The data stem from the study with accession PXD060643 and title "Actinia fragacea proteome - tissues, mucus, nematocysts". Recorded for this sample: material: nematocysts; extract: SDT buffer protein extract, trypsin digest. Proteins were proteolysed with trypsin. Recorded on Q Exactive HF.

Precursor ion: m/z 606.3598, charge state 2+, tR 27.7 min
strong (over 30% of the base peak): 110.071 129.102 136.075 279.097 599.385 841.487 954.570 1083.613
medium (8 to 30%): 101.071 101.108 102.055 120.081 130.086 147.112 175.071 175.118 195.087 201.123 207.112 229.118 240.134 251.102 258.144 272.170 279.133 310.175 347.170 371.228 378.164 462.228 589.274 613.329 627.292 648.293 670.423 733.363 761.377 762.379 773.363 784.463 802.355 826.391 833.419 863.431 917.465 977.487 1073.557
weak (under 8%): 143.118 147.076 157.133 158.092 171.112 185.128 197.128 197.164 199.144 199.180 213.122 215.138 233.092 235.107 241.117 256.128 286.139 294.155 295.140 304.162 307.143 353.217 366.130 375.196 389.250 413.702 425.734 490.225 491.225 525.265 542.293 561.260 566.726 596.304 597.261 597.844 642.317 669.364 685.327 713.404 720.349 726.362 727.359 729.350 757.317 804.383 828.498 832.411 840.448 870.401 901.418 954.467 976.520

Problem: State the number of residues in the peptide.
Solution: The peptide has 11 residues.

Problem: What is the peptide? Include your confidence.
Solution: KELGNAPLTIR
Est. probability: 0.99

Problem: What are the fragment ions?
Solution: 175.118 y1; 389.250 y3; 599.385 y5; 670.423 y6; 784.463 y7; 841.487 y8; 954.570 y9; 1083.613 y10; 258.144 b2; 371.228 b3; 542.293 b5; 613.329 b6; 158.092 y1-NH3; 240.134 b2-H2O; 241.117 b2-NH3; 353.217 b3-H2O; 525.265 b5-NH3; 596.304 b6-NH3; 101.108 a1; 597.844 precursor-NH3++; 102.055 Imm-E

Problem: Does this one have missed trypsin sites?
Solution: Yes, 1: after K1.

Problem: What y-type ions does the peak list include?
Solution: y1, y3, y5, y6, y7, y8, y9 and y10.